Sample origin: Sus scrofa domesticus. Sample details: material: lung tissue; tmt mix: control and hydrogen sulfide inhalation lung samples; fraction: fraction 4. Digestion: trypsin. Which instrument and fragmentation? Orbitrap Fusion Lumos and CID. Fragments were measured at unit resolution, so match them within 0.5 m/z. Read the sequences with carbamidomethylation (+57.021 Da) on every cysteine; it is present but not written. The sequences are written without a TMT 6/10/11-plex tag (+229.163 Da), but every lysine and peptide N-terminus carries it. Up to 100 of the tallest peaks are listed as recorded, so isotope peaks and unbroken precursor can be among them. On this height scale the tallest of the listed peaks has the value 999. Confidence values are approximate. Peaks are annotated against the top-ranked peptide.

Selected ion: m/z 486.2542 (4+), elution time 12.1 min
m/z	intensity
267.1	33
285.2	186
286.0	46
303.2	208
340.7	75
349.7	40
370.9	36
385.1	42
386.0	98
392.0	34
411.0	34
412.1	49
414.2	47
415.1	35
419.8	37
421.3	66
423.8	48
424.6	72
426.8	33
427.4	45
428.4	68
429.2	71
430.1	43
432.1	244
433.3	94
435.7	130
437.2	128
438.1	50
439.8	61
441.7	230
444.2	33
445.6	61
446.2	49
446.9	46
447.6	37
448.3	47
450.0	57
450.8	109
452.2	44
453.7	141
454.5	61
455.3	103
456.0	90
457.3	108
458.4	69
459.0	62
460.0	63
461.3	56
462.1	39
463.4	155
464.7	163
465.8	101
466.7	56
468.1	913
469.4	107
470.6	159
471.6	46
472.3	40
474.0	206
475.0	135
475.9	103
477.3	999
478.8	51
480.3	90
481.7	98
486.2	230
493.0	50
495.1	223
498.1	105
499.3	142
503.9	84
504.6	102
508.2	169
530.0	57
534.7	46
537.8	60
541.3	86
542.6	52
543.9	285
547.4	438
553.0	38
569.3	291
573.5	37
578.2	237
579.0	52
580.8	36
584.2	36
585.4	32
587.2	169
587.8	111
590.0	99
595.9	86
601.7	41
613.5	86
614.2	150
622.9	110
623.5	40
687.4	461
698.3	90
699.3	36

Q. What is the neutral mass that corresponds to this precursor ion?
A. With 1.00728 as the proton mass, (m/z − 1.00728) × 4 = 1940.988 Da.

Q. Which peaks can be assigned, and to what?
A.
ion	m/z
b12^2+	687.4
b14^3+	547.4
y4	569.3
b9^2+	543.9
y3	432.1
y2	303.2
b8^2+ or y9^2+	508.2
b11^2+	622.9
a2 or y8-H2O^2+	455.3
y3 13C	433.3
y5	698.3
y5 13C	699.3

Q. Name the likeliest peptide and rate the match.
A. RPASVTSSASAEHEQR
Chance of being right: 99%